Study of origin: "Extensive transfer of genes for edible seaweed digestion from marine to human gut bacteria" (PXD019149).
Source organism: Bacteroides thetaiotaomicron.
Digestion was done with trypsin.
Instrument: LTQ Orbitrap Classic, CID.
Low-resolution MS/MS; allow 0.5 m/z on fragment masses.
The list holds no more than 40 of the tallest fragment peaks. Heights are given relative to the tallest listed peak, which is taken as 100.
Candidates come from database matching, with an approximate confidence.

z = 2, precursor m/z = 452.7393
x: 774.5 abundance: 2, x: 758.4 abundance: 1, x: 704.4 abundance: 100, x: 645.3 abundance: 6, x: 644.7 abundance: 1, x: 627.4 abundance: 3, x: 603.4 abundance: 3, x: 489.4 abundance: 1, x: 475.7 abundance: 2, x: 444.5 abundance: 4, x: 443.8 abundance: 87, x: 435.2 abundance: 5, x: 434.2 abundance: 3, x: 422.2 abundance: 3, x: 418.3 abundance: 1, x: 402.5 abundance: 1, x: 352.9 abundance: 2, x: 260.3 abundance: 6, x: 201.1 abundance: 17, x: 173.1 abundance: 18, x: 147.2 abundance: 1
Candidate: TVTNNDLK
Match confidence: 99%
Modified residues: none | Chemical formula: C37H65N11O15 | Calculated mass: 903.4662 Da | Bonds covered: 4 of 7 | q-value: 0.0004 | Protein: Alkyl hydroperoxide reductase C (ahpC, A0A6I0SCN1) | Organism: Bacteroides thetaiotaomicron | Neutral mass: 903.464 Da | Residues the ladder does not order: T1-V2, N4-D6
Labelled peaks: 147.2 [y1], 173.1 [a2], 201.1 [b2], 260.3 [y2], 352.9 [y6^2], 443.8 [parent-H2O^2], 603.4 [y5], 627.4 [b6-H2O], 645.3 [b6], 704.4 [y6], 758.4 [b7]